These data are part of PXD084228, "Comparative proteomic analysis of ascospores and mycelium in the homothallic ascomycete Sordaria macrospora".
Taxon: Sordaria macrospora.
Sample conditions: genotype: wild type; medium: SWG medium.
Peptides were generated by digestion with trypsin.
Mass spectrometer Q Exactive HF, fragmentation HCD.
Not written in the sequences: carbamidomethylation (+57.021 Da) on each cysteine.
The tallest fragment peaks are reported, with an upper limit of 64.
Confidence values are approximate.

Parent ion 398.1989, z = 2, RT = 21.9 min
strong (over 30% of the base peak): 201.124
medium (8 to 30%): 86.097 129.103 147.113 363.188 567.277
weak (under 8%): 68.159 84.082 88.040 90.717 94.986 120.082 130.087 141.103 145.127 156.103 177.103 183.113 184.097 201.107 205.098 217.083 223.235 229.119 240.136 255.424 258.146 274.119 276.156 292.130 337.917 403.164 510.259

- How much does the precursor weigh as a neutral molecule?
  794.383 Da, which is the difference m/z − 1.00728 multiplied by 2.

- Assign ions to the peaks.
  147.113 is y1 | 276.156 is y2 | 363.188 is y3 | 510.259 is y4 | 567.277 is y5 | 229.119 is b2 | 129.103 is y1-H2O | 130.087 is y1-NH3 | 88.040 is a1 | 201.124 is a2 | 258.146 is a3 | 177.103 is internal GF-CO | 205.098 is internal GF | 217.083 is internal SE | 274.119 is internal GFS-H2O | 292.130 is internal GFS | 84.082 is K-NH3 immonium | 86.097 is L/I immonium | 120.082 is F immonium

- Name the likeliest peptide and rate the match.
  DLGFSEK
Confidence in the match: very strong

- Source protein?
  Adenylyl-sulfate kinase (SMACR_08456, A0A8S8ZC33), residues 70 to 76.

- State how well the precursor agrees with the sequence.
  The m/z should be 398.1978 in theory, so the error is +2.8 ppm.

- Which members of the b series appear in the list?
  b2.